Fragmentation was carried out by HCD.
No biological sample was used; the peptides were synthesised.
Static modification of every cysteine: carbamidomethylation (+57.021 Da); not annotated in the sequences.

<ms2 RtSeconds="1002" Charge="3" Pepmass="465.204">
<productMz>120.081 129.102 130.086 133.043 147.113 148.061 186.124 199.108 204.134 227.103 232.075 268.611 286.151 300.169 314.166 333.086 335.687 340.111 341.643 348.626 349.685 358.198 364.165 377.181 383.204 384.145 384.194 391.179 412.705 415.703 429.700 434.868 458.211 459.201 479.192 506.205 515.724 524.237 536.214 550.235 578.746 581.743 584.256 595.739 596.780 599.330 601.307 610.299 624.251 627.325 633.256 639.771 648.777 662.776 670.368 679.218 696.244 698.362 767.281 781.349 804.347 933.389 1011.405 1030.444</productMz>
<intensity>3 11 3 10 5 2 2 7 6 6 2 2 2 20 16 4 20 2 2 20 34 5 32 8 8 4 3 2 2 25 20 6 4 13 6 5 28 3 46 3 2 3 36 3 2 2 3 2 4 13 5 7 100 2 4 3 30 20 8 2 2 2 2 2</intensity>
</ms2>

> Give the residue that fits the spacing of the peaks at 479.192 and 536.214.
The step is 57.022; glycine (G) has residue mass 57.021 and matches it.

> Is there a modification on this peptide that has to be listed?
No modifications to list.

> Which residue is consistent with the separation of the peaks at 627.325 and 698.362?
Delta = 71.037; match: alanine (A) (residue mass 71.037).

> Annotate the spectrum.
y1 at 147.113, y2 at 204.134, y3 at 364.165, y4 at 479.192, y5 at 536.214, y5^2 at 268.611, y6 at 696.244, y6^2 at 348.626, y7 at 767.281, y7^2 at 384.145, y9 at 1011.405, y9^2 at 506.205, y10^2 at 584.256, y11^2 at 648.777, b2 at 227.103, b3 at 383.204, b5 at 627.325, b5^2 at 314.166, b6 at 698.362, b6^2 at 349.685, b7^2 at 429.700, b8^2 at 458.211, b9 at 1030.444, b9^2 at 515.724, b10^2 at 595.739, b11^2 at 624.251, y1-H2O at 129.102, y1-NH3 at 130.086, y2-H2O at 186.124, y6-NH3 at 679.218, y6-NH3^2 at 340.111, y11-H2O^2 at 639.771, b5-NH3 at 610.299, a2 at 199.108, a5 at 599.330, a6 at 670.368, parent-H2O^3 at 459.201, internal-AC at 232.075, internal-ER at 286.151, internal-CGD at 333.086, Imm-F at 120.081, Imm-C(cam) at 133.043

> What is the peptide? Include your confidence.
PERPFACGDCGK (confident)

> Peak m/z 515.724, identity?
What appears at m/z 515.724 is b9^2, namely the first 9 residues (PERPFACGD), charge 2+.

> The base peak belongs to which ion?
For m/z 648.777, the assignment is y11^2: the last 11 residues (ERPFACGDCGK), charge 2+.